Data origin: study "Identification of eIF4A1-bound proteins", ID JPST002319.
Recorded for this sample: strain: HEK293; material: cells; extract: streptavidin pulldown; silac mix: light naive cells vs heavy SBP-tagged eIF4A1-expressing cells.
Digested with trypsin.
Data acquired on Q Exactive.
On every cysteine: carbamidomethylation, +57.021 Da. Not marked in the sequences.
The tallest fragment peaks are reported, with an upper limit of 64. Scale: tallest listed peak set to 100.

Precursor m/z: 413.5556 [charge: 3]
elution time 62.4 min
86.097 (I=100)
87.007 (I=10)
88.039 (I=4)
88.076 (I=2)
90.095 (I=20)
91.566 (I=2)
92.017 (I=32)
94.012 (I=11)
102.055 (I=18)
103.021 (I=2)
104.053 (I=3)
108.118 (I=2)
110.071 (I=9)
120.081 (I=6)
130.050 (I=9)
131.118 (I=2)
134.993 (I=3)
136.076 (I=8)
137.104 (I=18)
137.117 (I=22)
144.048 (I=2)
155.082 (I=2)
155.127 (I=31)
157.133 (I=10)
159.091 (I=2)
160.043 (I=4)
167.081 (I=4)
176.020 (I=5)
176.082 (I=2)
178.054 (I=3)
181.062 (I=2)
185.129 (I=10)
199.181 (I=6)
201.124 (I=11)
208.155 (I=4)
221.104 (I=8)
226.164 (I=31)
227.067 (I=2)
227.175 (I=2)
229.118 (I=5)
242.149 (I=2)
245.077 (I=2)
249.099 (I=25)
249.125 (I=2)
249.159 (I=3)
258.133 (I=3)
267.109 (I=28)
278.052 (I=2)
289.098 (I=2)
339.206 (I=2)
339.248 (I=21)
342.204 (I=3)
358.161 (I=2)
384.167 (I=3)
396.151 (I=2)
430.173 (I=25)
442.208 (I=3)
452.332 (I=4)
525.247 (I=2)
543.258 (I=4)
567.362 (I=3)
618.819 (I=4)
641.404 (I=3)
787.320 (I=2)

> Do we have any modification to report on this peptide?
Yes. Mods: a heavy SILAC label on K10.

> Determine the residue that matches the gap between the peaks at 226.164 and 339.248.
With a residue mass of 113.084, leucine or isoleucine (L/I) matches the gap of 113.084.

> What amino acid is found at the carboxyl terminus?
K, lysine.

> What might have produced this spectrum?
EHYLEDILAK(+8.01)
Confidence: 99%

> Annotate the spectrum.
immonium L/I 86.097 | immonium D 88.039 | a(1) 102.055 | immonium H 110.071 | immonium Y 136.076 | y(1)-18 137.117 | y(1) 155.127 | internal-LA-28 157.133 | internal-LA 185.129 | internal-IL-28 199.181 | internal-DI-28 201.124 | y(2)-18 208.155 | y(2) 226.164 | internal-ED-18 227.067 | internal-IL 227.175 | internal-DI 229.118 | internal-ED 245.077 | b(2)-18 249.099 | b(2) 267.109 | y(3) 339.248 | internal-DIL 342.204 | internal-LED 358.161 | b(3) 430.173 | y(4) 452.332 | b(4)-18 525.247 | b(4) 543.258 | y(5) 567.362 | b(6) 787.320

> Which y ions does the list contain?
y1, y2, y3, y4 and y5.

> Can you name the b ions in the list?
b2, b3, b4 and b6.

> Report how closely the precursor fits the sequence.
Against the calculated m/z of 413.5551, the error is +1.3 ppm.